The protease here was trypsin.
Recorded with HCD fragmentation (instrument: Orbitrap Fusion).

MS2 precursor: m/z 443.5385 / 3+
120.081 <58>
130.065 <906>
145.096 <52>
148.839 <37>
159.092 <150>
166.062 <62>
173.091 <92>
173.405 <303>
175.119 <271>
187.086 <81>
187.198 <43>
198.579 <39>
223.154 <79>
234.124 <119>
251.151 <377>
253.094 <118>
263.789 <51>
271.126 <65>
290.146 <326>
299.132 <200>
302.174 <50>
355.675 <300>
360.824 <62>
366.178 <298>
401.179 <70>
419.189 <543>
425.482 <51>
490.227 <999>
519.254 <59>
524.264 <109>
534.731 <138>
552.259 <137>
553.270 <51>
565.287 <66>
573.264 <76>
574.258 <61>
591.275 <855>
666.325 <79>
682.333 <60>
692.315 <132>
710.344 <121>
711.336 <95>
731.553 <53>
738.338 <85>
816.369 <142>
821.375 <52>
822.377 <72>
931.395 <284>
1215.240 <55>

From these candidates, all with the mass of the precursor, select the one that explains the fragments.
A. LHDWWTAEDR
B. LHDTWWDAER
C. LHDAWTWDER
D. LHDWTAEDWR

A (LHDWWTAEDR). Tally of matched b and y ions: 9 for A, 4 for B, 4 for C and 4 for D.

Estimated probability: 0.99
Fragment ions: y1+ 175.12; y2+ 290.15; y3+ 419.19; y4+ 490.23; y5+ 591.28; b2+ 251.15; b3+ 366.18; b4+ 552.26; b5+ 738.34; y3-H2O+ 401.18; y5-H2O+ 573.26; b6-H2O+ 821.38; a2+ 223.15; a4+ 524.26; a5+ 710.34; int TA-CO 145.10; int TA 173.09; int HD 253.09; immonium W 159.09